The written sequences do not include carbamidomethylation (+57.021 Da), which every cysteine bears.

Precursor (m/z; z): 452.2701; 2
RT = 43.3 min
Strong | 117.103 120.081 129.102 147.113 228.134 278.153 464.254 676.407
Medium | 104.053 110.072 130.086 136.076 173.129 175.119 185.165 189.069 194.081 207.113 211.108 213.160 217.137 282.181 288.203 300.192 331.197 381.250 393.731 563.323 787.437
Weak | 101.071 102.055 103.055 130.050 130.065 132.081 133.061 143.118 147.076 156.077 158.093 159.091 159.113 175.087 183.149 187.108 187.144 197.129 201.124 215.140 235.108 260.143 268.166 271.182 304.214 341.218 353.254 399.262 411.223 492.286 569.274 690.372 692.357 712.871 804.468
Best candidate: VQLVSVMK (confidence 99%)
Calculated mass: 902.5259 Da | Backbone bonds with an ion: 6 of 7 | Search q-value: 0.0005 | From protein: Neurochondrin (NCDN, Q9UBB6) | Residues: 362-369 | Protein's organism: Homo sapiens | Measured neutral mass: 902.526 Da | Residues the ladder does not order: S5-V6
Identified fragments: {"imm(Q)": 101.071, "imm(M)": 104.053, "y1-H2O": 129.102, "y1-NH3": 130.086, "y1": 147.113, "b2-NH3": 211.108, "b2": 228.134, "y2-H2O": 260.143, "y2": 278.153, "internal-LVS-H2O": 282.181, "internal-LVS": 300.192, "b3": 341.218, "y7-H2O^2": 393.731, "internal-LVSV": 399.262, "y4": 464.254, "y5": 563.323, "y6": 676.407, "y7-NH3": 787.437, "y7": 804.468}

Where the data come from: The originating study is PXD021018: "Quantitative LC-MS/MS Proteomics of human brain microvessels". The sample was taken from Homo sapiens. Recorded for this sample: material: brain microvessels; extract: tryptic peptides (FASP). The peptides come from proteins digested with trypsin. Spectra were acquired by HCD fragmentation; the instrument was Q Exactive HF.